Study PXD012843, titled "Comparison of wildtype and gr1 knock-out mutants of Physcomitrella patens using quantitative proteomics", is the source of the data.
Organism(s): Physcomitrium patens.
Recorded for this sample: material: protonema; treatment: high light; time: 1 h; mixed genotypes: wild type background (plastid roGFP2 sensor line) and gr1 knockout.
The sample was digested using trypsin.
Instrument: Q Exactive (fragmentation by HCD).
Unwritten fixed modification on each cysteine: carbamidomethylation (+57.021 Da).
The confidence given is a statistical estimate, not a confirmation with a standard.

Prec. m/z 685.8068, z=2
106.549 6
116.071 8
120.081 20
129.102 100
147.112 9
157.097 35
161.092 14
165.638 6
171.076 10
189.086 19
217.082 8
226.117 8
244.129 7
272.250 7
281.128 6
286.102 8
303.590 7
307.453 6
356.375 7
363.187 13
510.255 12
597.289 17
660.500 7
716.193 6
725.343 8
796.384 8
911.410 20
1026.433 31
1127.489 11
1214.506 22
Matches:
- GVSTDDAQSFSEK (confidence 0.99)
Modifications: none
Chemical formula: C56H87N15O25
Calculated monoisotopic mass: 1369.5998 Da
Explained intensity: 83%
Precursor neutral mass: 1369.599 Da
Order not fixed by the main ion series: G1-V2, S11-E12
Fragment ions:
y1 147.112
y3 363.187
y4 510.255
y5 597.289
y6 725.343
y7 796.384
y8 911.410
y9 1026.433
y10 1127.489
y11 1214.506
b2 157.097
b3 244.129
b3-H2O 226.117
a2 129.102
ST-CO internal 161.092
ST-H2O internal 171.076
ST internal 189.086
TD internal 217.082
immonium F 120.081